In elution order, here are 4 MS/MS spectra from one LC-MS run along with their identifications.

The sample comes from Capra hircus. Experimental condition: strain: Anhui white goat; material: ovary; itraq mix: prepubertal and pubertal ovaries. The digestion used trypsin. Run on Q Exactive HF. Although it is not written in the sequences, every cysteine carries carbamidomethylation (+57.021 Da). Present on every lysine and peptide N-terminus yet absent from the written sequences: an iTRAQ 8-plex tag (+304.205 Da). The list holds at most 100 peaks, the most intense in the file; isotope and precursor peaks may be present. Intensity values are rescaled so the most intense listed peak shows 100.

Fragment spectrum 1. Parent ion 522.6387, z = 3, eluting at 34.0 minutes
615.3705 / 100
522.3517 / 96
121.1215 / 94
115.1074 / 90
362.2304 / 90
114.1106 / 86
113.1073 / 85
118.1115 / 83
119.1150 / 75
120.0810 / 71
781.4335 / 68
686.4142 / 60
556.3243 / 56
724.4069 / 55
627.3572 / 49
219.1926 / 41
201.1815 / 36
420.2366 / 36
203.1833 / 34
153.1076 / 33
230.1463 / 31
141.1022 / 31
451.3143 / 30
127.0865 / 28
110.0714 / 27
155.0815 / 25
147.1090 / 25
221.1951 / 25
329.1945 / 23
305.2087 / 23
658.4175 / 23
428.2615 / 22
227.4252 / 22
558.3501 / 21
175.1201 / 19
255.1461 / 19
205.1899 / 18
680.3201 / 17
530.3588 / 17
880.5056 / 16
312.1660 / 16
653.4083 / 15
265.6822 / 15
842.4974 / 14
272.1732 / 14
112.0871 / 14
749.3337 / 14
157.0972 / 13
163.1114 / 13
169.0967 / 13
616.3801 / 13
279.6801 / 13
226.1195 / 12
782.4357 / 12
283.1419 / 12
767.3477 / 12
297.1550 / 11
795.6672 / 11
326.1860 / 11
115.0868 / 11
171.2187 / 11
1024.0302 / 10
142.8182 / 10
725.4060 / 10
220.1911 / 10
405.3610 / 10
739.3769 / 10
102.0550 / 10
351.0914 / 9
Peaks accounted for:
112.0871  imm(R-NH3)
113.1073  reporter
114.1106  reporter
115.1074  reporter
118.1115  reporter
119.1150  reporter
121.1215  reporter
127.0865  int GP-CO
141.1022  int PA-CO
155.0815  int GP
157.0972  int VG
169.0967  int PA
175.1201  y1
226.1195  int GPA
255.1461  y2-NH3
272.1732  y2
283.1419  int GPAG
297.1550  int PAGA
312.1660  y3-NH3
329.1945  y3
362.2304  b1
428.2615  y4
530.3588  a3
556.3243  y6
558.3501  b3
615.3705  b4
627.3572  y7
658.4175  a5
686.4142  b5
724.4069  y8
725.4060  y8 iso1
781.4335  y9
782.4357  y9 iso1
842.4974  b7
880.5056  y10
Suggested sequence: GPVGAVGPAGAVGPR
Conf.: 0.99
Runners-up: none in contention

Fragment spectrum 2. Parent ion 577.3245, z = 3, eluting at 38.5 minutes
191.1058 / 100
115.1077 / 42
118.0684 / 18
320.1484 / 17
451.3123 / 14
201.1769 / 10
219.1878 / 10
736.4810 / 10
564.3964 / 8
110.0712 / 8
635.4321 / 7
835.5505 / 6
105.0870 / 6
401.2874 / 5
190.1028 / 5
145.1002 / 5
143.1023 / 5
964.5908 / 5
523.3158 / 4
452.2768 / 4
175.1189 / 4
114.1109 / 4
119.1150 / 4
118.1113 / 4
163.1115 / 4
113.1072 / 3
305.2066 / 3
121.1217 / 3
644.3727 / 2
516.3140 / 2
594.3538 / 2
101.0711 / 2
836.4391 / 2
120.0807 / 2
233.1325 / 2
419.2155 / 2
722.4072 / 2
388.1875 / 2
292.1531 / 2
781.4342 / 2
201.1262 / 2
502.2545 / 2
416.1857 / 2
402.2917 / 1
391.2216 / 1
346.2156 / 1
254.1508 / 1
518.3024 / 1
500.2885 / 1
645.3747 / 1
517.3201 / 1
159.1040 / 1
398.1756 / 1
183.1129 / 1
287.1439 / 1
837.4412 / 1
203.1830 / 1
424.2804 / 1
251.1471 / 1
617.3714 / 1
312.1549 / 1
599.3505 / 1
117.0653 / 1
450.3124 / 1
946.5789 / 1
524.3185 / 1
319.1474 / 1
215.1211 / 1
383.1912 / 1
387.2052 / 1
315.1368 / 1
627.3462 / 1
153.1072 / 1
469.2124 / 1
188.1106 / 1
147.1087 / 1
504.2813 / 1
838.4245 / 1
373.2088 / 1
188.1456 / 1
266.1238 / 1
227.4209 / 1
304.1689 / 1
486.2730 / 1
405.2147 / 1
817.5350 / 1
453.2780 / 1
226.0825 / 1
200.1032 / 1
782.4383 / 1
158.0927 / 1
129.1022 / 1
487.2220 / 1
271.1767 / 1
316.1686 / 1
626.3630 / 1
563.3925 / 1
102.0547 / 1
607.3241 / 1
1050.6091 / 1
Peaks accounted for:
101.0711  imm(Q)
110.0712  imm(H)
113.1072  reporter
114.1109  reporter
115.1077  reporter
118.1113  reporter
119.1150  reporter
121.1217  reporter
158.0927  y1-NH3
175.1189  y1
271.1767  y2-NH3
391.2216  y6^2
401.2874  y3
402.2917  y3 iso1
424.2804  a1
452.2768  b1
453.2780  b1 iso1
516.3140  y4
517.3201  y4 iso1
523.3158  b2
524.3185  b2 iso1
594.3538  b3
627.3462  y5-NH3
644.3727  y5
645.3747  y5 iso1
722.4072  b4
781.4342  y6
782.4383  y6 iso1
Suggested sequence: FAAQNLHQN[+0.9840]LIR
Conf.: 0.90
Runners-up: none in contention

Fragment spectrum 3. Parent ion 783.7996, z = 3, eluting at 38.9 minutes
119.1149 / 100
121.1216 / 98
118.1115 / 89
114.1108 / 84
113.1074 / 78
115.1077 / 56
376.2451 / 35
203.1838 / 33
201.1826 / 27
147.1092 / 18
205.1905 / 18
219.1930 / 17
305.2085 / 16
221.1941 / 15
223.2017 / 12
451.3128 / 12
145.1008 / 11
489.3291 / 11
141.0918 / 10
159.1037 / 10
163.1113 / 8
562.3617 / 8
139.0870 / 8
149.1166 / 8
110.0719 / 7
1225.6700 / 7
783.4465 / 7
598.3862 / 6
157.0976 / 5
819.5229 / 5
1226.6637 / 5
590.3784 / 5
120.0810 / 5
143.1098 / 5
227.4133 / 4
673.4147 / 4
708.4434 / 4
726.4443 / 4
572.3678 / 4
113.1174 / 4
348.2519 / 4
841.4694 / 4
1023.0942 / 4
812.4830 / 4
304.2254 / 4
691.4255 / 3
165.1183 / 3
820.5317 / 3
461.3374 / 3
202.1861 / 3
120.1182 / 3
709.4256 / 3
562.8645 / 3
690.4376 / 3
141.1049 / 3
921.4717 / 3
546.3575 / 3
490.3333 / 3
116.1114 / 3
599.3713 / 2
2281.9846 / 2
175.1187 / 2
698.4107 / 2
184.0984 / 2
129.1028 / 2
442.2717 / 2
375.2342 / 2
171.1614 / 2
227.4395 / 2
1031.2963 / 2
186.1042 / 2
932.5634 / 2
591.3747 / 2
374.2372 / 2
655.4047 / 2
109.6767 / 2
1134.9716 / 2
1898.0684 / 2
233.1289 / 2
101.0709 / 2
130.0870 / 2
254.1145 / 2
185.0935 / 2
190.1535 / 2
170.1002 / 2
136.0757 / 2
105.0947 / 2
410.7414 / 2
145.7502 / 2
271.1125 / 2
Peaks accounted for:
101.0709  imm(Q)
113.1074  reporter
113.1174  reporter
114.1108  reporter
115.1077  reporter
116.1114  reporter
118.1115  reporter
119.1149  reporter
120.1182  reporter
121.1216  reporter
305.2085  cleaved tag
348.2519  a1
376.2451  b1
451.3128  y1
461.3374  a2
489.3291  b2
490.3333  b2 iso1
562.3617  b5^2
562.8645  b5^2 iso1
572.3678  b3-H2O
590.3784  b3
598.3862  y2
673.4147  b4-H2O
691.4255  b4
709.4256  y3-NH3
726.4443  y3
841.4694  y4
1225.6700  y8
1226.6637  y8 iso1
1898.0684  b12
Suggested sequence: ALTTKPSSLDQFK as its M+1 isotope
Conf.: 0.99
Runners-up: none in contention

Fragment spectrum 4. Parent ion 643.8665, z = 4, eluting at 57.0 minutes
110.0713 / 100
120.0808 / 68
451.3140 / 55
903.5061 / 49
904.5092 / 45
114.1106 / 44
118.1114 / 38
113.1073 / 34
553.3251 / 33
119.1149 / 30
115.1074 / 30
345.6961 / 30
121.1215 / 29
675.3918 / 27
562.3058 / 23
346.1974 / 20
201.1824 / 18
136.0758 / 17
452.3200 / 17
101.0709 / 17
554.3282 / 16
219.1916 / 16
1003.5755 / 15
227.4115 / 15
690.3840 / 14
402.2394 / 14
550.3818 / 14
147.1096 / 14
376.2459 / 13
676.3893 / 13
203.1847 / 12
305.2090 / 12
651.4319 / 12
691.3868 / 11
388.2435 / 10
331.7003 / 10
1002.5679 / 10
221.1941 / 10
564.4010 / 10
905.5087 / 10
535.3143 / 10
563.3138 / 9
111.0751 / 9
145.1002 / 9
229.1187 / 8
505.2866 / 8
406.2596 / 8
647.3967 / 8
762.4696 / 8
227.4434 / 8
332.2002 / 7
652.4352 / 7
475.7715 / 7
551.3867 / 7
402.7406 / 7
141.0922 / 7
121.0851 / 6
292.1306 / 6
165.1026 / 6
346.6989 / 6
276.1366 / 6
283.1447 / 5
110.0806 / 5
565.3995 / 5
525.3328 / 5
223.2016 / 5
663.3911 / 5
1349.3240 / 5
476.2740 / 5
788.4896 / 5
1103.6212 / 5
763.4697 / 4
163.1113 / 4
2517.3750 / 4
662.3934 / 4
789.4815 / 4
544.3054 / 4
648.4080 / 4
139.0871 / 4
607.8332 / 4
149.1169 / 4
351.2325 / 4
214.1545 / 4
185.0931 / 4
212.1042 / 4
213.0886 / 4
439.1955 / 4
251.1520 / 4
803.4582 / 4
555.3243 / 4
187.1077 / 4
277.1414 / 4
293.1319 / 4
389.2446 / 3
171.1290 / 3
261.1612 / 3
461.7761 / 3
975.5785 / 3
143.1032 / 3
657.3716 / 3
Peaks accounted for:
101.0709  imm(Q)
110.0713  imm(H)
111.0751  imm(H) iso1
113.1073  reporter
114.1106  reporter
115.1074  reporter
118.1114  reporter
119.1149  reporter
121.1215  reporter
136.0758  imm(Y)
305.2090  cleaved tag
345.6961  b3^2
346.1974  b3^2 iso1
346.6989  b3^2 iso2
351.2325  y3^2
402.2394  b4^2
402.7406  b4^2 iso1
406.2596  b1
439.1955  int FYQ
451.3140  y1
452.3200  y1 iso1
475.7715  b5^2
476.2740  b5^2 iso1
525.3328  a2
535.3143  b2-H2O
553.3251  b2
554.3282  b2 iso1
564.4010  y2
565.3995  y2 iso1
662.3934  a3
663.3911  a3 iso1
690.3840  b3
691.3868  b3 iso1
803.4582  b4
Suggested sequence: TFHIFYQLLSGAGEHLK as its M+3 isotope
Conf.: 0.98
Runners-up: none in contention